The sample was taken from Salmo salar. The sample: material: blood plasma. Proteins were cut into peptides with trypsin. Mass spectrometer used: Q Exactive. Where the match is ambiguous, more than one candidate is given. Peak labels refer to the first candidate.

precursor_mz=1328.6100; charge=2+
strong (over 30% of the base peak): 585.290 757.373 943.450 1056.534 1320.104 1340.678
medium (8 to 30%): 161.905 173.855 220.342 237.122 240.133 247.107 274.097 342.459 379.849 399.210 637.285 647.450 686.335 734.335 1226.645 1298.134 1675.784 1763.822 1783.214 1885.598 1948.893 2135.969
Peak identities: {"237.122": "a2", "247.107": "b2-H2O", "399.210": "y3", "585.290": "y4", "637.285": "b5", "686.335": "y5", "757.373": "y6", "943.450": "y7", "1056.534": "y8", "1226.645": "y10", "1320.104": "p-NH3++", "1340.678": "y11", "1675.784": "y14", "1948.893": "y17"}
Best hit: YTEKDAGESGYDNGIIWATWHSR
Confidence: 0.99
Bonds covered: 11 of 22 | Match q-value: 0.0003 | Residues the ladder does not order: Y1-D5, G7-S9, G10-D12, G14-I15, H21-R23